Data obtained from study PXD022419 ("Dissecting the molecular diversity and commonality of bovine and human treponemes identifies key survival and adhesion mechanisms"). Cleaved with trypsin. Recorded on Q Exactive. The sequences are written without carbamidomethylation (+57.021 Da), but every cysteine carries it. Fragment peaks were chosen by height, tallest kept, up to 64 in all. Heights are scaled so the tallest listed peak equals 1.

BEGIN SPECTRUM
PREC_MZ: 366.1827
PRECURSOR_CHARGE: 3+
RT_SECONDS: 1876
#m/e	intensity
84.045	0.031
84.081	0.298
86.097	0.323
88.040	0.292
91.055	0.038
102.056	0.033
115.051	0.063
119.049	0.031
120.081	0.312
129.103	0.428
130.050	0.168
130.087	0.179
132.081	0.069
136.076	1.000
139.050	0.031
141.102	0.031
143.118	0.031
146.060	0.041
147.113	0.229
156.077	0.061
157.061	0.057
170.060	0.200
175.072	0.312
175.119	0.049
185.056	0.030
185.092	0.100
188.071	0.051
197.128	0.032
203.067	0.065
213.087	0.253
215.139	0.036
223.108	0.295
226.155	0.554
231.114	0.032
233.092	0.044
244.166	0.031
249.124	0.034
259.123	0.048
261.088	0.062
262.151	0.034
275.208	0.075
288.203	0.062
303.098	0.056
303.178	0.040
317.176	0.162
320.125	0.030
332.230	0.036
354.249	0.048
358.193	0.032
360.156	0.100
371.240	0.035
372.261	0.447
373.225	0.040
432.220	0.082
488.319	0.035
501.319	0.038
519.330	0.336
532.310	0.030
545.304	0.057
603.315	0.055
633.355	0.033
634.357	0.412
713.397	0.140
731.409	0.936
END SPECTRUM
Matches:
1. DSYPDFPKK | 99%
Modified residues: none
Chemical formula: C51H73N11O16
Theoretical neutral mass: 1095.5237 Da
Precursor error: +2.4 ppm
Matched intensity: 71%
Precursor neutral mass: 1095.526 Da
Peak labels:
  147.113 y1
  275.208 y2
  372.261 y3
  519.330 y4
  634.357 y5
  731.409 y6
  203.067 b2
  129.103 y1-H2O
  130.087 y1-NH3
  354.249 y3-H2O
  501.319 y4-H2O
  713.397 y6-H2O
  185.056 b2-H2O
  88.040 a1
  175.072 a2
  185.092 int(PD-CO)
  213.087 int(PD)
  226.155 int(PK)
  360.156 int(PDF)
  373.225 int(FPK)
  84.081 imm. K-NH3
  120.081 imm. F
  136.076 imm. Y